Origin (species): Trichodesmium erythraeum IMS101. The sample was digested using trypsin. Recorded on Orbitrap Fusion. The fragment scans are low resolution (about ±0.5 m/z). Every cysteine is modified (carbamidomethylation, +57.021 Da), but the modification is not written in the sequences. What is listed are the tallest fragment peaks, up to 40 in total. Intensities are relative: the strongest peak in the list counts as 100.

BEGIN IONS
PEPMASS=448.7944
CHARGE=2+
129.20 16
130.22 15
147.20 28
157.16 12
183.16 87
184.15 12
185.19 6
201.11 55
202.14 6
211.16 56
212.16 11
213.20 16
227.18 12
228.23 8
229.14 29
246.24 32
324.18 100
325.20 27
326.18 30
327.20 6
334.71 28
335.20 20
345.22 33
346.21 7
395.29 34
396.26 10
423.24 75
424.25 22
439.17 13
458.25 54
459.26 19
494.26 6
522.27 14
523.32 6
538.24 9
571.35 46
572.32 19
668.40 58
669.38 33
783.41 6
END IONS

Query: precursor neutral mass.
895.574 Da = 2 × (m/z − 1.00728).

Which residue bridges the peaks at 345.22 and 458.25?
Difference 113.03, in line with leucine or isoleucine (L/I) (residue mass 113.08).

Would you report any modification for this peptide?
No, there is none to report.

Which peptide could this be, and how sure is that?
LDPLLVVK (0.99)

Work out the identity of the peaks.
y1 at 147.20; y2 at 246.24; y3 at 345.22; y4 at 458.25; y5 at 571.35; y6 at 668.40; y6^2 at 334.71; y7 at 783.41; b2 at 229.14; b3 at 326.18; b4 at 439.17; y1-18 at 129.20; b2-18 at 211.16; a2 at 201.11; y4 isotope at 459.26; y5 isotope at 572.32; y6 isotope at 669.38

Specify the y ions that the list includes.
y1, y2, y3, y4, y5, y6 and y7.

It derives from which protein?
SPFH domain, Band 7 family protein (Tery_1873, Q114E5), residues 98 to 105.